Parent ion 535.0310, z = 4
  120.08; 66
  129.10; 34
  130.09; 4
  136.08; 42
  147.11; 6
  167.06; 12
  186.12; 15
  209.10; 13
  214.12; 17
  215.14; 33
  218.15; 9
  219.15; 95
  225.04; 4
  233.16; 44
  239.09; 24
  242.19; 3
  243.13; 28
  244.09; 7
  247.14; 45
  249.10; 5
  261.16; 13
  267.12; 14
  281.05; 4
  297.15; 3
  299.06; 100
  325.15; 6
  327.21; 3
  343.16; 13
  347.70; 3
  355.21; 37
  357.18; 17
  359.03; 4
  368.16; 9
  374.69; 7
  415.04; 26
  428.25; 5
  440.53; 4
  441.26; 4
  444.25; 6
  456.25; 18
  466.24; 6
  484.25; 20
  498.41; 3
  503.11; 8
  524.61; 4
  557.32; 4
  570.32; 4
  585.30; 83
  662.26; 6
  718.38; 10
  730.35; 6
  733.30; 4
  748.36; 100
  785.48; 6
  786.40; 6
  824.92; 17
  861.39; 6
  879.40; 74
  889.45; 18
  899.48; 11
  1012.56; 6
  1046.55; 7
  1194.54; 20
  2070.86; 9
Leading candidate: VFLENVIKDSIMYTEHAK (99%)
Mods: none
Elemental formula: C97H153N23O29S
Theoretical neutral mass: 2136.0925 Da
Mass error: +1.1 ppm
Share of listed intensity explained: 70%
Source protein: Histone H4 (PF3D7_1105000, Q8IIV2)
Species: Plasmodium falciparum
Interpreted peaks: y1 at 147.11, y2 at 218.15, y3 at 355.21, y4 at 484.25, y5 at 585.30, y6 at 748.36, y6^2 at 374.69, y7 at 879.40, y10 at 1194.54, y14^2 at 824.92, y15^2 at 889.45, b2 at 247.14, y1-18 at 129.10, y1-17 at 130.09, y4-18 at 466.24, y6-18 at 730.35, y7-18 at 861.39, a2 at 219.15, internal NV-28 at 186.12, internal HA at 209.10, internal NV at 214.12, internal LE-28 at 215.14, internal FL-28 at 233.16, internal IK at 242.19, internal LE at 243.13, internal EN at 244.09, internal FL at 261.16, internal ENV-18 at 325.15, internal NVI at 327.21, internal ENV at 343.16, internal LEN at 357.18, internal TEH at 368.16, internal IKDS at 444.25, internal LENV at 456.25, immonium Y at 136.08

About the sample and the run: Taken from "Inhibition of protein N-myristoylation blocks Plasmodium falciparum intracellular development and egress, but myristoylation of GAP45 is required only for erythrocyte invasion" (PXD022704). The sample was sourced from Plasmodium falciparum 3D7. Protease: trypsin. Instrument = Q Exactive.